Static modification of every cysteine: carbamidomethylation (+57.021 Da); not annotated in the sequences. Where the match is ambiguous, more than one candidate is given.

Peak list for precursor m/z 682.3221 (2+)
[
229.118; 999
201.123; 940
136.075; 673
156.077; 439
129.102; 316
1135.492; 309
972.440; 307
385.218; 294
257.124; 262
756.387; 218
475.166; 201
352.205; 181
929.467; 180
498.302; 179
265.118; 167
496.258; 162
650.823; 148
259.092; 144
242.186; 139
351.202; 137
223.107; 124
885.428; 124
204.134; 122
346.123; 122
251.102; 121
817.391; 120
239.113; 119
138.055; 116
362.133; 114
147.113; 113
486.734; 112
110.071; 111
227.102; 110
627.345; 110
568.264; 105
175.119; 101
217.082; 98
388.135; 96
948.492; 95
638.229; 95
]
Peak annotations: 156.08 is y1, 257.12 is y2, 385.22 is y3, 498.30 is y4, 627.35 is y5, 756.39 is y6, 885.43 is y7, 486.73 is y8^2+, 568.26 is y9^2+, 229.12 is b2, 239.11 is y2-H2O, 201.12 is a2, 217.08 is int(SE), 223.11 is int(YS-CO), 242.19 is int(LK), 251.10 is int(YS), 259.09 is int(EE), 346.12 is int(SEE), 388.14 is int(EEE), 475.17 is int(SEEE), 110.07 is imm H, 136.08 is imm Y
Peptide call: VEYSEEELKTH, probability 0.99
Mods: none
Mass error: -0.5 ppm

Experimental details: The sample is from Homo sapiens. Sample details: clinical group: histologically normal; time: adult; material: CD8+ T cells; extract: basic reversed-phase peptide fractionation; method: basic reversed-phase fractionation, LTQ Orbitrap Elite; fraction: 15. The fragments were produced by HCD.